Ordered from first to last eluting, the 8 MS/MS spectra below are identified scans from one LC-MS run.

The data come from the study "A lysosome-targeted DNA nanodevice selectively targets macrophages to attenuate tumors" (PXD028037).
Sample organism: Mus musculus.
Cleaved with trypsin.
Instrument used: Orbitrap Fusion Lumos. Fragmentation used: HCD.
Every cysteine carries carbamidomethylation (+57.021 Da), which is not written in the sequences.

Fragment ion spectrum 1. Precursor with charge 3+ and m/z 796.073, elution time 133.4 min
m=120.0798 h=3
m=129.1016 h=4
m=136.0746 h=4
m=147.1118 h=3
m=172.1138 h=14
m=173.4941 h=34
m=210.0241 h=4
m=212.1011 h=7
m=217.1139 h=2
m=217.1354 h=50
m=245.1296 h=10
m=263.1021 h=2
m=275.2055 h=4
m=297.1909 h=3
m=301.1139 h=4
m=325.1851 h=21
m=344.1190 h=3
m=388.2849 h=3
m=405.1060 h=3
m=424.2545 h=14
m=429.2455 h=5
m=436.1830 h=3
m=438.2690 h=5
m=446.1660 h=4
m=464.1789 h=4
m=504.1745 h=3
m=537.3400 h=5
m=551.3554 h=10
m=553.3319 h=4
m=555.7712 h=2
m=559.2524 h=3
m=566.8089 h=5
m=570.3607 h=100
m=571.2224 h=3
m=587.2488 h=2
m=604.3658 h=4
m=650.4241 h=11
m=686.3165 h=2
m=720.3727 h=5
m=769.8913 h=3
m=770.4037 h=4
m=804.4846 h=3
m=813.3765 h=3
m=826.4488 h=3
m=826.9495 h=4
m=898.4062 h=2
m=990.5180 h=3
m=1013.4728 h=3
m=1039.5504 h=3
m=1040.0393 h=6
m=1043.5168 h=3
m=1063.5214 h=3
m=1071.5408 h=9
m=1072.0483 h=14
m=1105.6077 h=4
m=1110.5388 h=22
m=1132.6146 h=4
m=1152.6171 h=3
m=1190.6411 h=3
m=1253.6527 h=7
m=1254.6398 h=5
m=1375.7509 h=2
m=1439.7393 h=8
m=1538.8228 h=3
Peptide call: MLGGNDFLVSVTNSM(+15.99)TVSELKK (90%)
Bonds covered: 10 of 21 | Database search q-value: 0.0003 | Taxon: Mus musculus | Observed mass: 2385.197 Da
Explained peaks:
  120.0798 F immonium
  129.1016 y1-18
  147.1118 y1
  217.1354 a2
  245.1296 b2
  275.2055 y2
  344.1190 int GGND
  388.2849 y3
  571.2224 b6-17
  604.3658 y5
  720.3727 y13^2
  804.4846 y7
  826.4488 y15^2
  826.9495 y15^2 isotope
  1071.5408 y20^2
  1072.0483 y20^2 isotope
  1253.6527 y11
  1439.7393 y13
  1538.8228 y14

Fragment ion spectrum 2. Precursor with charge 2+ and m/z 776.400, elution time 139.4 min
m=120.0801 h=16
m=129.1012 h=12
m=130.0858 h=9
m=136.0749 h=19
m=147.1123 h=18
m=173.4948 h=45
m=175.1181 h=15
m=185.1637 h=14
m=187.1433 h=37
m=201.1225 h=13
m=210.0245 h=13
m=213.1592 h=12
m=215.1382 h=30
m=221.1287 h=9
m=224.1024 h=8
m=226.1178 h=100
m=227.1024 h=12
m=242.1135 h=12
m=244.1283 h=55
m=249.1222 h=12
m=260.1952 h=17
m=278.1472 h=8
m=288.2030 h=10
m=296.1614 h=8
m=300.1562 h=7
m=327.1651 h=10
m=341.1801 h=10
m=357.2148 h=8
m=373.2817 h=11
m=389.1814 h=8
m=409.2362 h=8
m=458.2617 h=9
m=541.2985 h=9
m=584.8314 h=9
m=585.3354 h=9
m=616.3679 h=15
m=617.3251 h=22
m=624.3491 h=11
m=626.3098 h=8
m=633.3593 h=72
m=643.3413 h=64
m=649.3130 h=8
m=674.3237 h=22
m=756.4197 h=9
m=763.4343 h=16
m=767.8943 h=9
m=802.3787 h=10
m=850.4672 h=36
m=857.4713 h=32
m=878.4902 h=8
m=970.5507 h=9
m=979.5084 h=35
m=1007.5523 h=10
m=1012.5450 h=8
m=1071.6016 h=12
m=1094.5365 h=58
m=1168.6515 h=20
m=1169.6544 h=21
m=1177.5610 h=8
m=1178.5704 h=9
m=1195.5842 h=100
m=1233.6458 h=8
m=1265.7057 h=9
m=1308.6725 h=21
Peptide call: GSVLTDESFNELLK (99%)
Bonds covered: 10 of 13 | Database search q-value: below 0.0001 | Taxon: Mus musculus | Observed mass: 1550.785 Da
Explained peaks:
  120.0801 F immonium
  129.1012 y1-18
  130.0858 y1-17
  147.1123 y1
  185.1637 int VL-28
  187.1433 int LT-28
  213.1592 int VL
  215.1382 int LT
  226.1178 b3-18
  244.1283 b3
  260.1952 y2
  357.2148 b4
  373.2817 y3
  458.2617 b5
  616.3679 y5
  763.4343 y6
  767.8943 prec-17^2
  850.4672 y7
  979.5084 y8
  1094.5365 y9
  1177.5610 y10-18
  1178.5704 y10-17
  1195.5842 y10
  1308.6725 y11

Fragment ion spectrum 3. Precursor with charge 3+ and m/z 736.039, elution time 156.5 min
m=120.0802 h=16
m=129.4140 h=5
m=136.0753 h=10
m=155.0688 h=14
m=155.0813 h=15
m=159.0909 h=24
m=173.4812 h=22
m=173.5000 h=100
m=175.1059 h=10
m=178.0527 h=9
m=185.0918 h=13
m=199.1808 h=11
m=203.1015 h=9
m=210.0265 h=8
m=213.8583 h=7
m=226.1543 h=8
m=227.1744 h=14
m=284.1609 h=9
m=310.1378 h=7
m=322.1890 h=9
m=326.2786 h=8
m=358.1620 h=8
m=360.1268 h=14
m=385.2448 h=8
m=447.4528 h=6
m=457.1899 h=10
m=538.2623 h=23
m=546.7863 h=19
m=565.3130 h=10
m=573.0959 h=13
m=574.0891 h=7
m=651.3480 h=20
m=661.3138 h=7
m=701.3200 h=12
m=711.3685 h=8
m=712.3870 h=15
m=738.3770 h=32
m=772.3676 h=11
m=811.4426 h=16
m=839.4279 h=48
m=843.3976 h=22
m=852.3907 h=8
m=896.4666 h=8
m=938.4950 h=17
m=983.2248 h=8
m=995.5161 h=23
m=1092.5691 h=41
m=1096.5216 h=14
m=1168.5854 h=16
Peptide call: LLGTPTEESWPGVTSISEFR (99%)
Bonds covered: 11 of 19 | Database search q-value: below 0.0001 | Taxon: Mus musculus | Observed mass: 2205.095 Da
Explained peaks:
  120.0802 F immonium
  155.0813 int PG
  159.0909 W immonium
  199.1808 a2
  227.1744 b2
  322.1890 y2
  385.2448 b4
  457.1899 int PTEE
  538.2623 y4
  546.7863 y10^2
  651.3480 y5
  712.3870 b7
  738.3770 y6
  839.4279 y7
  938.4950 y8
  995.5161 y9
  1092.5691 y10
  1096.5216 b10-18

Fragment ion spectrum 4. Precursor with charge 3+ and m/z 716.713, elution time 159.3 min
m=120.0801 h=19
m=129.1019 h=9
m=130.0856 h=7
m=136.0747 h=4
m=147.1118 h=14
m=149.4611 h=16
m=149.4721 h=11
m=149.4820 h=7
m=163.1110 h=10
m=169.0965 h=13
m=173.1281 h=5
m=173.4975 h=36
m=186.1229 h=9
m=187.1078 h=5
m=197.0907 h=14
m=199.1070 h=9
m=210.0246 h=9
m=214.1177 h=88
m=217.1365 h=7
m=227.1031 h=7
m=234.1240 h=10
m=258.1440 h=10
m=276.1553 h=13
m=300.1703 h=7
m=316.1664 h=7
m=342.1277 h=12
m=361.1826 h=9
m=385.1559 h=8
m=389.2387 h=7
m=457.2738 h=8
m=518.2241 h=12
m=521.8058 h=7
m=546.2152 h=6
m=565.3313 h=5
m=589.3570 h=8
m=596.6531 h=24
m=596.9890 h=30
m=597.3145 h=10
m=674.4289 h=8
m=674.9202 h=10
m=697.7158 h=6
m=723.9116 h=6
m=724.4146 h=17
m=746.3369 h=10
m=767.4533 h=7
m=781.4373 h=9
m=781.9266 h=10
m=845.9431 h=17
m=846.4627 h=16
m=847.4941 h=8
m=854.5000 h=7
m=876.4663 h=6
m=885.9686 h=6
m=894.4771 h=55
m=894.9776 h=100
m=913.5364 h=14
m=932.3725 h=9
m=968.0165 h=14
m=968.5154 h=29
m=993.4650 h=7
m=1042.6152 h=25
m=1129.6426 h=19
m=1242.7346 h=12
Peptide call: VNFPENGFLSPDKLSLLEK picked at isotope +1 (90%)
Bonds covered: 10 of 18 | Observed mass: 2147.117 Da (M+1 peak)
Explained peaks:
  120.0801 F immonium
  129.1019 y1-18
  130.0856 y1-17
  147.1118 y1
  186.1229 a2
  197.0907 b2-17
  214.1177 b2
  258.1440 y2-18
  276.1553 y2
  361.1826 b3
  389.2387 y3
  521.8058 y9^2
  565.3313 y10^2
  589.3570 y5
  723.9116 y13^2
  724.4146 y13^2 isotope
  1042.6152 y9
  1129.6426 y10
  1242.7346 y11

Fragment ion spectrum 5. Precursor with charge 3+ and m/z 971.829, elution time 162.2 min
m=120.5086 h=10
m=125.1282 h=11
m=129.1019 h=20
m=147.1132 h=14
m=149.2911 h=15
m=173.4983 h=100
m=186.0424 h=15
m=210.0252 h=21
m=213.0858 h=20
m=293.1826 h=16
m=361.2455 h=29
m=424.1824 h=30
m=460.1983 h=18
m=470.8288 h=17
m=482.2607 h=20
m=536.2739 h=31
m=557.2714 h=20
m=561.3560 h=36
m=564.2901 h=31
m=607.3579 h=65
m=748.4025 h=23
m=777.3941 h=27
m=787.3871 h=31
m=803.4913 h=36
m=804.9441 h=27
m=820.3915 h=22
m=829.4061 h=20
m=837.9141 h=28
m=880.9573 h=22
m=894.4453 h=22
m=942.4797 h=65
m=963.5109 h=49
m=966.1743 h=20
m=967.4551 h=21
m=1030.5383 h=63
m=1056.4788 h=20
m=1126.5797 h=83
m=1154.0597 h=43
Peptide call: VKLEHPPDNPPSFDTLYCEISITLK (90%)
Bonds covered: 11 of 24 | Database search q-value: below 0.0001 | Taxon: Mus musculus | Observed mass: 2912.465 Da
Explained peaks:
  129.1019 y1-18
  147.1132 y1
  213.0858 int PD
  361.2455 y3
  424.1824 int PPDN
  482.2607 y8^2
  561.3560 y5
  564.2901 b10^2
  607.3579 b5
  787.3871 b14^2
  803.4913 y7
  829.4061 b15-17^2
  837.9141 b15^2
  894.4453 b16^2
  942.4797 y16^2
  963.5109 y8
  967.4551 b17-17^2
  1030.5383 b9
  1126.5797 y9
  1154.0597 y20^2

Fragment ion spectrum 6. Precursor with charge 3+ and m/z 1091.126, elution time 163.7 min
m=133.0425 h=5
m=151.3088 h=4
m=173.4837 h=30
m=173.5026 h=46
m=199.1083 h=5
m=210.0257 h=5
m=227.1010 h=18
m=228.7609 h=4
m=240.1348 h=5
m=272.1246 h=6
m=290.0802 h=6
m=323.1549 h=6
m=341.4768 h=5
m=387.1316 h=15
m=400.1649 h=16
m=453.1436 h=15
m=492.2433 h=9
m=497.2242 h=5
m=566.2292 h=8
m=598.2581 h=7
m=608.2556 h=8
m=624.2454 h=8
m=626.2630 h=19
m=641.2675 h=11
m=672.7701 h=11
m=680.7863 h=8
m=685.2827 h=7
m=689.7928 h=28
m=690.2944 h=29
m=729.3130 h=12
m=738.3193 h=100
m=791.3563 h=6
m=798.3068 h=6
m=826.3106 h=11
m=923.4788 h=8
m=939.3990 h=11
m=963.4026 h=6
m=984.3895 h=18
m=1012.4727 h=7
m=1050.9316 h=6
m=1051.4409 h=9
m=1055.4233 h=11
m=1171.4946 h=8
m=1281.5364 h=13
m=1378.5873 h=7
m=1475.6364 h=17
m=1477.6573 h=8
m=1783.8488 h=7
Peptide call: CEYLMELMTPAACPEPPPEAPSDGDHDEL (90%)
Bonds covered: 12 of 28 | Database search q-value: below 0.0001 | Taxon: Mus musculus | Observed mass: 3270.356 Da
Explained peaks:
  133.0425 a1
  199.1083 int TP
  227.1010 int PE
  240.1348 int PAA
  290.0802 b2
  387.1316 int CPE
  400.1649 int PAAC
  453.1436 b3
  492.2433 int PPPEA
  566.2292 b4
  626.2630 int PAACPE
  641.2675 y12^2
  680.7863 y13-18^2
  685.2827 y6
  689.7928 y13^2
  690.2944 y13^2 isotope
  729.3130 y14-18^2
  738.3193 y14^2
  826.3106 b6
  939.3990 b7
  984.3895 y9
  1050.9316 y20^2
  1051.4409 y20^2 isotope
  1055.4233 y10
  1171.4946 b9
  1281.5364 y12
  1378.5873 y13
  1475.6364 y14

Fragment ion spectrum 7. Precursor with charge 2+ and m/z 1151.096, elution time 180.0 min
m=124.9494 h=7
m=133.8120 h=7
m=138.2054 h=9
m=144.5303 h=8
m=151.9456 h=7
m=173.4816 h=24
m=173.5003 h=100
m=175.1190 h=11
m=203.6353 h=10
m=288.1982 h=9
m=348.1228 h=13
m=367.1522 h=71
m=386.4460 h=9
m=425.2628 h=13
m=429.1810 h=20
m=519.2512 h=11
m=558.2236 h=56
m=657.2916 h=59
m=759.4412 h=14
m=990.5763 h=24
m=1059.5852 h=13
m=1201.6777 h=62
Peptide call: (-17.03)-QVSMEVISGWPNPQNLLHIR (90%)
Bonds covered: 7 of 19 | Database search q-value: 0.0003 | Taxon: Mus musculus | Observed mass: 2300.177 Da
Explained peaks:
  175.1190 y1
  348.1228 int SME
  425.2628 y3
  429.1810 b4
  558.2236 b5
  657.2916 b6
  990.5763 y8
  1201.6777 y10

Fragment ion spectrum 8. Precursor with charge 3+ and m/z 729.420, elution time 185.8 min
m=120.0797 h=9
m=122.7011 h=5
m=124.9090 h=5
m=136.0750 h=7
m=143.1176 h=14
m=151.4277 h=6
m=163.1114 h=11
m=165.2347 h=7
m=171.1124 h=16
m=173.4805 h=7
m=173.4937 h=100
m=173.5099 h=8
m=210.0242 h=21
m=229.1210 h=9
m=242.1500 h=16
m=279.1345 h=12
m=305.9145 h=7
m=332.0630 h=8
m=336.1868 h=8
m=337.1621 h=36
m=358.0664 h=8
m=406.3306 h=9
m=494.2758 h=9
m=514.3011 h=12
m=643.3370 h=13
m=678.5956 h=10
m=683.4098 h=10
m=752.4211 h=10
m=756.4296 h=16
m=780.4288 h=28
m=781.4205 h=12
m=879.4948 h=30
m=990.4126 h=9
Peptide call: AVAAASLVPVVESLVYLQTQK (90%)
Bonds covered: 5 of 20 | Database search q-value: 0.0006 | Taxon: Mus musculus | Observed mass: 2185.238 Da
Explained peaks:
  136.0750 Y immonium
  143.1176 a2
  171.1124 b2
  242.1500 b3
  683.4098 b8
  752.4211 y13^2
  780.4288 y6
  879.4948 y7
Probable co-eluting peptide: LFDENNDAAILVLLEPIER/3 at m/z 728.72, with y4 514.3011, y5 643.3370, y6 756.4296, b9 990.4126